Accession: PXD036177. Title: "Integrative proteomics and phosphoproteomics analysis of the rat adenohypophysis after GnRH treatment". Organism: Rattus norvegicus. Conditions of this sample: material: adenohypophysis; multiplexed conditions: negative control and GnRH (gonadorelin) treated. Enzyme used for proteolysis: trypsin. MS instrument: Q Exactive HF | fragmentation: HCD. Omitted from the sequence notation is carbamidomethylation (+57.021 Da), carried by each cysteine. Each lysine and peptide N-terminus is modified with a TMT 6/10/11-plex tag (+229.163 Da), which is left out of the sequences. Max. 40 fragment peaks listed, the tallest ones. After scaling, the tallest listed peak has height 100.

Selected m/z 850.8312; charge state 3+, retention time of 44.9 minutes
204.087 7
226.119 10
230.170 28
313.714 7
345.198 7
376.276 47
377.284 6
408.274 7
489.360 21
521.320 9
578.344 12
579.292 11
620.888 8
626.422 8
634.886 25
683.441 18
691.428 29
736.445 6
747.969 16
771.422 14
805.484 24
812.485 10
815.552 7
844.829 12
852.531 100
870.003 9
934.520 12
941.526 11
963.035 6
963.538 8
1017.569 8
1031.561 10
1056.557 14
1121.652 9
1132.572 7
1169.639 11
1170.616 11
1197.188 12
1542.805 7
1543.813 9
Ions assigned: cleaved tag 230.170; y3(2+) 313.714; b1 345.198; y1 376.276; b3(2+) 408.274; y2 489.360; b5(2+) 521.320; b6(2+) 578.344; y3 626.422; b7(2+) 634.886; y4 683.441; b8(2+) 691.428; b9(2+) 747.969; b10(2+) 805.484; y5 812.485; parent-H2O(3+) 844.829; b11(2+) 870.003; b12(2+) 934.520; y6 941.526; b13(2+) 963.035; b13(2+) isotope 963.538; b14(2+) 1031.561; y7 1056.557; y8 1169.639
Interpretation: DLKPENILLDEEGHIK
Estimated confidence: 99%
Also possible: none in contention
Formula: C106[13C]12H195N24[15N]3O34; Calculated monoisotopic mass: 2549.4673 Da; Bond coverage: 13 of 15; Neutral mass: 2549.472 Da; Residues whose order the peaks leave open: L2-K3, P4-E5